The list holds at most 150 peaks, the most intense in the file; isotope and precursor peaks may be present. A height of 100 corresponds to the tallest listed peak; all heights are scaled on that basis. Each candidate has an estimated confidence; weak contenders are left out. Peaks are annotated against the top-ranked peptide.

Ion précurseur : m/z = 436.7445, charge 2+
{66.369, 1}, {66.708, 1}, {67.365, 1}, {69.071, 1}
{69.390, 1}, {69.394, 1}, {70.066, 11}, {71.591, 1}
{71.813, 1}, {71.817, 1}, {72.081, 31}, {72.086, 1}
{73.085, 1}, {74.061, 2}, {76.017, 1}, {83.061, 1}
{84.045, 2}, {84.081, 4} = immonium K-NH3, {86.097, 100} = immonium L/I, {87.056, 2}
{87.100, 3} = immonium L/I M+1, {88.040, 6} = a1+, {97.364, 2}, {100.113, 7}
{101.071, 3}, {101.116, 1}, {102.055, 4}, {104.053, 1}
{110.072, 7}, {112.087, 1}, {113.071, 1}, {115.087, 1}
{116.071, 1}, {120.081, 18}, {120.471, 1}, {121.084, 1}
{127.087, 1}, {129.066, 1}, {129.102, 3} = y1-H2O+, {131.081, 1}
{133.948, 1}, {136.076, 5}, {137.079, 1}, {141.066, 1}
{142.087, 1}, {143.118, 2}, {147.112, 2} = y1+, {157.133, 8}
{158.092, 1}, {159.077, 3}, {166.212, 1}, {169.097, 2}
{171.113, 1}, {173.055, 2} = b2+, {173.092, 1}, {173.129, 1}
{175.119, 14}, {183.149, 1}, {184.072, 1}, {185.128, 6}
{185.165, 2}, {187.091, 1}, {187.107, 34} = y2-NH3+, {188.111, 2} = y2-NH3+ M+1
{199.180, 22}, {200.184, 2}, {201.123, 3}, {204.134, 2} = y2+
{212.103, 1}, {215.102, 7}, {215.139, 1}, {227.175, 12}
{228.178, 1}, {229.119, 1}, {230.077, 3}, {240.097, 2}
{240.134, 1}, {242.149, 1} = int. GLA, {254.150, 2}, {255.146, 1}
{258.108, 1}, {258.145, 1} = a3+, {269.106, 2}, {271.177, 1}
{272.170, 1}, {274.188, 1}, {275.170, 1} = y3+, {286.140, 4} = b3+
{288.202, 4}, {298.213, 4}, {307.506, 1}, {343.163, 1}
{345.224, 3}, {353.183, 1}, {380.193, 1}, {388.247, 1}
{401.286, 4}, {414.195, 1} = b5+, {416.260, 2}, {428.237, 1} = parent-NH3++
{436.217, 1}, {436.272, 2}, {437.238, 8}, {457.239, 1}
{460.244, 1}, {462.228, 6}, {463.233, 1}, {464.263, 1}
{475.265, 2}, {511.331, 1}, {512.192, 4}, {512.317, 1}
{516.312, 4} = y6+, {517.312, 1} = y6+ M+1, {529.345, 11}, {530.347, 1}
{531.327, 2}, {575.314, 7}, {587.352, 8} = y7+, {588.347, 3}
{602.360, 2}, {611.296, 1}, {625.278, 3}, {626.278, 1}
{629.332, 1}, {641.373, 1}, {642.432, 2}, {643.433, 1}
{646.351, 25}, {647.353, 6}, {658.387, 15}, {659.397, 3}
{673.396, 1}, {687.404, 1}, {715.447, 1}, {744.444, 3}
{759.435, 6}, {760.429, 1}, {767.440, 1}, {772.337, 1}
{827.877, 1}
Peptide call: DGLAGALAGK
Chance of being right: 0.85
Next best: DVEQIIR (confidence 0.10)
Elemental formula: C37H65N11O13
Precursor mass error: -2.2 ppm
Matched intensity: 33%
Taxon: Paracoccus denitrificans
Observed mass: 871.474 Da
Residues the ladder does not order: D1-G2, A6-L7

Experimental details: Organism(s): Paracoccus denitrificans SD1. Sample conditions: material: cells. The protease here was trypsin. Data were collected with HCD fragmentation on Orbitrap Exploris 480.